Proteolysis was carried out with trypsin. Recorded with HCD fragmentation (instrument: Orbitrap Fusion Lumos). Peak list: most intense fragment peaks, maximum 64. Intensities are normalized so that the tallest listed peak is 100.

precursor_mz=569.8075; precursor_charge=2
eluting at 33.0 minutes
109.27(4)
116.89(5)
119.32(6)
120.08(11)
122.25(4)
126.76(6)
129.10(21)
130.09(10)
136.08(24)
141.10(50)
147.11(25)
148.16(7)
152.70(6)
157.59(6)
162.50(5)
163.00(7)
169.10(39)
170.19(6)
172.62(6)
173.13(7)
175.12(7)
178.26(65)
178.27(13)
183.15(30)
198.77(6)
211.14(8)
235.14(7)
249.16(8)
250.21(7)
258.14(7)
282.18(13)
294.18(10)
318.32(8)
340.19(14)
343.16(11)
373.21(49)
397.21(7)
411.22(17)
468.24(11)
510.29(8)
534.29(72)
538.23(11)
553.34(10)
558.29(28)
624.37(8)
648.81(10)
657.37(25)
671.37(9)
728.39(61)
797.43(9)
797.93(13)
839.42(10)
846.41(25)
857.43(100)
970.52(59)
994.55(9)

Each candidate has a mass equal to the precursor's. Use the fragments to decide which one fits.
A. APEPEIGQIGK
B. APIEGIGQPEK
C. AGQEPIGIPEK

B, sequence APIEGIGQPEK. How many b and y ions match? 4 for A, 12 for B and 3 for C.

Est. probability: 99%
Fragment matches: y1-H2O+ at 129.10; y1-NH3+ at 130.09; a2+ at 141.10; y1+ at 147.11; b2+ at 169.10; int. PI-CO at 183.15; int. PI at 211.14; y2-H2O+ at 258.14; b3+ at 282.18; int. PIE at 340.19; y3+ at 373.21; int. PIEG at 397.21; b4+ at 411.22; b5+ at 468.24; int. PIEGI at 510.29; y10++ at 534.29; y5+ at 558.29; y6+ at 671.37; y7+ at 728.39; y8-H2O+ at 839.42; y8+ at 857.43; y9+ at 970.52